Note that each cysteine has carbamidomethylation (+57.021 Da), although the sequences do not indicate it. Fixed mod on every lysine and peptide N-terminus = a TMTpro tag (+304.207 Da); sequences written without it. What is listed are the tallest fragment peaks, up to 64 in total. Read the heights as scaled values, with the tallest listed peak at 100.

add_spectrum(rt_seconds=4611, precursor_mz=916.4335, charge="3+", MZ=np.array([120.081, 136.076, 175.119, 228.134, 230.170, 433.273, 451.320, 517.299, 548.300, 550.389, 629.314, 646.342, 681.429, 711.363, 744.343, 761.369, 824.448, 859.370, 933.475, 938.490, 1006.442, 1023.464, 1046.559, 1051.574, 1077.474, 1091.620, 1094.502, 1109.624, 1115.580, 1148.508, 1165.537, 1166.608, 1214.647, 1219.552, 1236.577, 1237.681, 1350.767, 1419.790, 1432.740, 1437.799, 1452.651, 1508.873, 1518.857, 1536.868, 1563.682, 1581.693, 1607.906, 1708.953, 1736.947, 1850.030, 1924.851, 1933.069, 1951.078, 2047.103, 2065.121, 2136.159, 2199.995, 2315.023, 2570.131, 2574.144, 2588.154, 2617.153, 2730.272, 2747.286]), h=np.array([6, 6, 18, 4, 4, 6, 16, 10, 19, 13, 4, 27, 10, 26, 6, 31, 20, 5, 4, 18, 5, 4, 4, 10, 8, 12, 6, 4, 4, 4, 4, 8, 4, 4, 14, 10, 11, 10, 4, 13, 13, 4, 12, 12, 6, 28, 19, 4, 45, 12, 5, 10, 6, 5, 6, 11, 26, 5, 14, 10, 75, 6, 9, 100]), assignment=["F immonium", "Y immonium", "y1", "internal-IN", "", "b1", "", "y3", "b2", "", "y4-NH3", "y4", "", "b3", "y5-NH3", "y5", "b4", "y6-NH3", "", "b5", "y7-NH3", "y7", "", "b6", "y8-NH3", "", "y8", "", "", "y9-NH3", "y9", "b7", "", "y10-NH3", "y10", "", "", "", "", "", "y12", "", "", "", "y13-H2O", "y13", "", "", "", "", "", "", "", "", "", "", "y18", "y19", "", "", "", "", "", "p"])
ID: QDYINLDESEAAAFDDEWRR
Reliability: 0.99
Chemical formula: C113[13C]7H176N30[15N]2O42
Theoretical neutral mass: 2746.2795 Da
Backbone bonds with an ion: 16 of 19
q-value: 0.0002
Source protein: Myeloid leukemia factor 2 (Mlf2, A0ABK0LWT5)
Protein's organism: Rattus norvegicus
Residues whose order the peaks leave open: S9-E10, F14-D15, W18-R19

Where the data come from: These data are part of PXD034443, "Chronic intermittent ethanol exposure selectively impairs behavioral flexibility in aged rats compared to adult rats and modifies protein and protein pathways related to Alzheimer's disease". Sampled organism(s): Rattus norvegicus. Sample conditions: material: hippocampus; time: aged (70 weeks old at start); tmt mix: ethanol gavage and water gavage rats; fraction: 8. Enzyme: trypsin. MS/MS acquired on Q Exactive HF.